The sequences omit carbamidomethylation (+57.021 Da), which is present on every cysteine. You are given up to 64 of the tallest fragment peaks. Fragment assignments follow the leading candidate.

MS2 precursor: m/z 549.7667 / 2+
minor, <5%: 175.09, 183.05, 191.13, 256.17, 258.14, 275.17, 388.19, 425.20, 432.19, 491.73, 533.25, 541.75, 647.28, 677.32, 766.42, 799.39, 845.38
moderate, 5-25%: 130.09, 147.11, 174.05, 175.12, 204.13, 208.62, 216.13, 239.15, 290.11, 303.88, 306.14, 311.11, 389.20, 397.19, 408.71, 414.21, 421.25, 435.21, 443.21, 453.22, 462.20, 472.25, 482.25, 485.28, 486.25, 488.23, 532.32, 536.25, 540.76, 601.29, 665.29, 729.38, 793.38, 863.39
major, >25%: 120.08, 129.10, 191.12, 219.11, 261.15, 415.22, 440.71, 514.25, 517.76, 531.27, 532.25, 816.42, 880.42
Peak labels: 147.11 y1 +K, 275.17 y2 +Q, 536.25 y4 +NM[Oxidation], 665.29 y5 +E, 793.38 y6 +K, 397.19 y6²⁺, 880.42 y7 +S, 440.71 y7²⁺, 514.25 y8²⁺ +F, 219.11 b2 +AF, 306.14 b3 +S, 677.32 b6 +KEN, 129.10 y1-H2O, 130.09 y1-NH3, 258.14 y2-NH3, 601.29 y5-CH4SO, 647.28 y5-H2O, 729.38 y6-CH4SO, 388.19 y6-H2O²⁺, 816.42 y7-CH4SO, 863.39 y7-NH3, 408.71 y7-CH4SO²⁺, 432.19 y7-NH3²⁺, 482.25 y8-CH4SO²⁺, 208.62 b4-H2O²⁺, 191.12 a2, 517.76 precursor-CH4SO²⁺, 540.76 precursor-H2O²⁺, 216.13 SK internal, 120.08 imm(F)
Interpretation: AFSKENM[Oxidation]QK, 0.99
Mods: oxidation on M7 | Monoisotopic mass: 1097.5175 Da | Precursor mass error: +1.2 ppm | Intensity explained: 63% | Bond coverage: 8 of 8 | Protein's organism: Homo sapiens | Measured neutral mass: 1097.519 Da | Order not shown by the fragments: none

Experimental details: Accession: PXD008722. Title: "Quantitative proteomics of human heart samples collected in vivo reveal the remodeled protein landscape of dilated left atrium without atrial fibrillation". Organism: Homo sapiens. Sample details: material: right atrium biopsy; clinical group: mitral valve regurgitation; fraction: 7. The enzyme used for digestion was trypsin. Spectra from Q Exactive, fragmentation method HCD.